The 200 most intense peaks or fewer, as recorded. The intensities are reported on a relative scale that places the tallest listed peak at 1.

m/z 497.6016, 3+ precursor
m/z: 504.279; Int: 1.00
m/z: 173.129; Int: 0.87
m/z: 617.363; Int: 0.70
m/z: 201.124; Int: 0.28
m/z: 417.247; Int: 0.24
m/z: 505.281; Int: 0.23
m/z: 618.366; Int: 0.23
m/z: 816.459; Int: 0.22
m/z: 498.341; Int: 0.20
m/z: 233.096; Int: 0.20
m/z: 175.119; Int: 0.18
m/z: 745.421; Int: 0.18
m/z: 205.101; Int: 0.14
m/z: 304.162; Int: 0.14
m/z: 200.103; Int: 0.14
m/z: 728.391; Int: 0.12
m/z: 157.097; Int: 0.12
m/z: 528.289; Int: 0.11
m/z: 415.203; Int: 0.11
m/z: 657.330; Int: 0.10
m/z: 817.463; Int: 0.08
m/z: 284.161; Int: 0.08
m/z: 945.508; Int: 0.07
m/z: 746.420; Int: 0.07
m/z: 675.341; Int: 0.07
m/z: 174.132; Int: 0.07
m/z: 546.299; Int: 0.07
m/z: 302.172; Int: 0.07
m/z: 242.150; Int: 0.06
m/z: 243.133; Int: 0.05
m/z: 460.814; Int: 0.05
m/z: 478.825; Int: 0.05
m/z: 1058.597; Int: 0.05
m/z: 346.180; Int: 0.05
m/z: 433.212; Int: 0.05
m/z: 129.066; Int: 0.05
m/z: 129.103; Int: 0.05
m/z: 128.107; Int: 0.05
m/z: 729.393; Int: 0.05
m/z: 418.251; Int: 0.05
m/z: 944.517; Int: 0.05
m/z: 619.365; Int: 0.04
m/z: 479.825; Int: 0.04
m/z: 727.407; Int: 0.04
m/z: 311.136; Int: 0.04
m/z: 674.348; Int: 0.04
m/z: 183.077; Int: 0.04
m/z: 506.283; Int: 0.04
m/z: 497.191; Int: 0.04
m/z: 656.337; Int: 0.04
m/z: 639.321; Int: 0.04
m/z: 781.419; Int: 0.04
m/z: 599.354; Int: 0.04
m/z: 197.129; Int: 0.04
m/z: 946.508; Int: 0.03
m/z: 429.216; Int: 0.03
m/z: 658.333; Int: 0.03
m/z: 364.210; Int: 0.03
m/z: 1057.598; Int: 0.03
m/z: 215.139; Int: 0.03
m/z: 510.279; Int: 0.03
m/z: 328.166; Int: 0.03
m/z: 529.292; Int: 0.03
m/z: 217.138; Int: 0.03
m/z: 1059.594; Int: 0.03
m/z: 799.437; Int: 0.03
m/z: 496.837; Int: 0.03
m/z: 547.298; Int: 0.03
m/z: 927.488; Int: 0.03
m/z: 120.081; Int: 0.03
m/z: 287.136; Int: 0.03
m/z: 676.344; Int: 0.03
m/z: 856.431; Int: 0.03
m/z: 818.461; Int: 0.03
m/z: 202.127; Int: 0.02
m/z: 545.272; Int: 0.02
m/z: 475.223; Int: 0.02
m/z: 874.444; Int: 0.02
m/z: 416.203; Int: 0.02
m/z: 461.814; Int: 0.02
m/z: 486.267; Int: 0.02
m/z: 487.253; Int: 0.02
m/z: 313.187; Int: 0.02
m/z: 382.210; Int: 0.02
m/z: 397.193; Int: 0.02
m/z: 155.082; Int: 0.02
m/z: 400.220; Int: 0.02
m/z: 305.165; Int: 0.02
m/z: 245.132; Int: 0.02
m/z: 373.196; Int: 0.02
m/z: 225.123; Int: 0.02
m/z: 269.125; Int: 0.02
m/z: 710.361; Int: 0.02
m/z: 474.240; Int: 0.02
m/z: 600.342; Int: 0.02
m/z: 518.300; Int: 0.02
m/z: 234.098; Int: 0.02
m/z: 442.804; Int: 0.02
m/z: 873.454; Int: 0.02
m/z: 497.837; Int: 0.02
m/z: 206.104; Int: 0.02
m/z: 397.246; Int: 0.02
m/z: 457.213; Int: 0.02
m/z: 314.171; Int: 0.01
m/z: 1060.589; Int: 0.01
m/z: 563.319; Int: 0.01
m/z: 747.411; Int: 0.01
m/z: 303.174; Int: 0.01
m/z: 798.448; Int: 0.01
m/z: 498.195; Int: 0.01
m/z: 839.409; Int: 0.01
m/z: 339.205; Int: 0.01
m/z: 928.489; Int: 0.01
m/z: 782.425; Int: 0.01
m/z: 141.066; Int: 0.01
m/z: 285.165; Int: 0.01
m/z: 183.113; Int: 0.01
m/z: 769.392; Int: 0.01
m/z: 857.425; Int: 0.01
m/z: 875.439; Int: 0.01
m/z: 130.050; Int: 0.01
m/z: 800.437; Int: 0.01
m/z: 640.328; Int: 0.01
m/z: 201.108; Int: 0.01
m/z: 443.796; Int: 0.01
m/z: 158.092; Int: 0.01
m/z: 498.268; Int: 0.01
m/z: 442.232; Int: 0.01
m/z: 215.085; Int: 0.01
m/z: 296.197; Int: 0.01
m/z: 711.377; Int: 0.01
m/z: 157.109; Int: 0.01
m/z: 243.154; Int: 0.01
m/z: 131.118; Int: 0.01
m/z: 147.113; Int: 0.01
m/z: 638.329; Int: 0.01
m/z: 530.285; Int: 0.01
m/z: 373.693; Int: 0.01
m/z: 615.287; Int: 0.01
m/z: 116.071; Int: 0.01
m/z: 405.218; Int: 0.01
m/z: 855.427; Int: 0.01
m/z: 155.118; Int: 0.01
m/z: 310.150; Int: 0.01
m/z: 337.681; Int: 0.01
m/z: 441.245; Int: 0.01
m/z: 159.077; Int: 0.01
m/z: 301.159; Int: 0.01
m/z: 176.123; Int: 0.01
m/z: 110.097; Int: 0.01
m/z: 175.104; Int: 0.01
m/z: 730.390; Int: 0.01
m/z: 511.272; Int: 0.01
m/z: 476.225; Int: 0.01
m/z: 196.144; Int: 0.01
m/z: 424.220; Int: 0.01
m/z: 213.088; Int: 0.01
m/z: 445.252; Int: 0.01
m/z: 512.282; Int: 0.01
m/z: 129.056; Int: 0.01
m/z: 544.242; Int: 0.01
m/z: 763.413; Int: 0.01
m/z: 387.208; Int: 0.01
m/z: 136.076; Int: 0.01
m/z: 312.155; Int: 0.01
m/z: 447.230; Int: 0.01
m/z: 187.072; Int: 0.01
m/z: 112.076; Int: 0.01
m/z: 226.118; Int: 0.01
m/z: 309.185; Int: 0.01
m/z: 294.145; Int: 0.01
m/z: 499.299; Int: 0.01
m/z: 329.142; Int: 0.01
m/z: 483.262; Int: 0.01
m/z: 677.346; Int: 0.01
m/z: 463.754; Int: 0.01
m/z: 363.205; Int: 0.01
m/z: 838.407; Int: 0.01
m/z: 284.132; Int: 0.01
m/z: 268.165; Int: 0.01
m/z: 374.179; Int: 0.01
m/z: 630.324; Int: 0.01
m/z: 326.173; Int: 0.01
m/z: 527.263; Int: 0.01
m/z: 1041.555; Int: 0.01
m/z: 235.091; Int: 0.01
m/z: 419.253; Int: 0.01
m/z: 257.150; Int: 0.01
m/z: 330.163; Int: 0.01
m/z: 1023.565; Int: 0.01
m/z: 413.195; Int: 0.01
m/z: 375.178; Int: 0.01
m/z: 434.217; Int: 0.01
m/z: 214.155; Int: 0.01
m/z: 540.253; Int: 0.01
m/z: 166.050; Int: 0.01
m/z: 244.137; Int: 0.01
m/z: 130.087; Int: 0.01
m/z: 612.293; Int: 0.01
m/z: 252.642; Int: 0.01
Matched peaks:
mz,ion
175.119,y(1)
304.162,y(2)
417.247,y(3)
504.279,y(4)
252.642,y(4)++
617.363,y(5)
309.185,y(5)++
745.421,y(6)
816.459,y(7)
945.508,y(8)
201.124,b(2)
302.172,b(3)
433.212,b(4)
546.299,b(5)
675.341,b(6)
874.444,b(8)
157.109,y(1)-H2O
158.092,y(1)-NH3
287.136,y(2)-NH3
400.220,y(3)-NH3
486.267,y(4)-H2O
487.253,y(4)-NH3
599.354,y(5)-H2O
600.342,y(5)-NH3
727.407,y(6)-H2O
728.391,y(6)-NH3
364.210,y(6)-H2O++
798.448,y(7)-H2O
799.437,y(7)-NH3
927.488,y(8)-H2O
1041.555,y(9)-NH3
183.113,b(2)-H2O
284.161,b(3)-H2O
415.203,b(4)-H2O
528.289,b(5)-H2O
657.330,b(6)-H2O
856.431,b(8)-H2O
173.129,a(2)
405.218,a(4)
518.300,a(5)
200.103,AQ internal
205.101,TM-CO internal
214.155,QL-CO internal
215.085,TM-H2O internal
215.139,LQ(+0.98)-CO internal
217.138,ML-CO internal
233.096,TM internal
242.150,QL internal
243.133,LQ(+0.98) internal
245.132,ML internal
313.187,AQL internal
314.171,LQ(+0.98)A internal
346.180,TML internal
442.232,LQ(+0.98)AQ internal
445.252,VTML internal
475.223,TMLQ(+0.98) internal
174.132,a(2) isotope
176.123,y(1) isotope
201.108,AQ internal isotope
202.127,b(2) isotope
206.104,TM-CO internal isotope
234.098,TM internal isotope
243.154,QL internal isotope
244.137,LQ(+0.98) internal isotope
285.165,b(3)-H2O isotope
303.174,b(3) isotope
305.165,y(2) isotope
416.203,b(4)-H2O isotope
418.251,y(3) isotope
419.253,y(3) 2nd isotope
434.217,b(4) isotope
476.225,TMLQ(+0.98) internal isotope
505.281,y(4) isotope
506.283,y(4) 2nd isotope
529.292,b(5)-H2O isotope
547.298,b(5) isotope
618.366,y(5) isotope
619.365,y(5) 2nd isotope
658.333,b(6)-H2O isotope
676.344,b(6) isotope
677.346,b(6) 2nd isotope
729.393,y(6)-NH3 isotope
730.390,y(6)-NH3 2nd isotope
746.420,y(6) isotope
800.437,y(7)-NH3 isotope
817.463,y(7) isotope
818.461,y(7) 2nd isotope
928.489,y(8)-H2O isotope
946.508,y(8) isotope
Top hit: TVTMLQ(+0.98)AQLSLER (prob. 98%)
Modifications: deamidation on Q6
Matched intensity: 78%
Protein match: Cerebellar degeneration-related protein 2 (CDR2, Q01850)
Species: Homo sapiens

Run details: In terms of species, the sample is from Homo sapiens. The digest was prepared with trypsin. Spectra were acquired by HCD fragmentation.